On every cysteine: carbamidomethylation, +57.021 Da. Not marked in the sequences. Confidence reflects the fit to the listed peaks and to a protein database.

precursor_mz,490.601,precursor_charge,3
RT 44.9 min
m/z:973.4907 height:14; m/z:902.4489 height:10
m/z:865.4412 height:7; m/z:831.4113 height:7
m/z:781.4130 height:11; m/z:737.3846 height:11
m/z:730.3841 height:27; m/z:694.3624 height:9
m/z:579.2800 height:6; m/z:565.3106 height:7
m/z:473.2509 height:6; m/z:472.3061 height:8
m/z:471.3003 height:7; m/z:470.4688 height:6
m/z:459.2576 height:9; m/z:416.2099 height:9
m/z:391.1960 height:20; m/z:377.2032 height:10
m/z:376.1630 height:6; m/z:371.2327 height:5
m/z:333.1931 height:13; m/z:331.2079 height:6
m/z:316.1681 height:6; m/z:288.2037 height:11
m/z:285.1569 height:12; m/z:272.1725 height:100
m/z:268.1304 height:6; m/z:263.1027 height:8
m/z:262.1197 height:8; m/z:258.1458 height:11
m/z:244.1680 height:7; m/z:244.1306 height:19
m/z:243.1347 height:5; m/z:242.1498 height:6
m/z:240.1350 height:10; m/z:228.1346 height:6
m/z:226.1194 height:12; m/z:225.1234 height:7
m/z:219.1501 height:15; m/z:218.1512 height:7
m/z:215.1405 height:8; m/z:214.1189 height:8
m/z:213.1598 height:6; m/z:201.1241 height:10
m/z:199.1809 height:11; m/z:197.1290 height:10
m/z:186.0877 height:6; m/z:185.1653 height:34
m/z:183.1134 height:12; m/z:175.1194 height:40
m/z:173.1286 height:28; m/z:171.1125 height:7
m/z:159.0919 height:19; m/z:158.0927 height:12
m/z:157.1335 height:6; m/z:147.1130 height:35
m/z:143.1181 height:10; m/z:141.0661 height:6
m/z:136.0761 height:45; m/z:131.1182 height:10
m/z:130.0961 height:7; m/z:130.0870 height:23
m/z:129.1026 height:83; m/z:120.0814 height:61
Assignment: IVNAVAAHEIYNR
Probability correct: 0.99
Elemental formula: C65H104N20O19
Explained intensity: 19%
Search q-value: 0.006
Fragment matches:
136.0761 → immonium Y
158.0927 → y1-NH3
175.1194 → y1
185.1653 → a2
213.1598 → b2
416.2099 → y6²⁺
565.3106 → y4
831.4113 → y6
902.4489 → y7
973.4907 → y8

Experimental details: Experimental condition: organism: Clostridium kluyveri-dominated enrichment culture; material: cell pellet; medium: mineral medium. Peptides were produced with trypsin as the protease. Instrument: Q Exactive, HCD.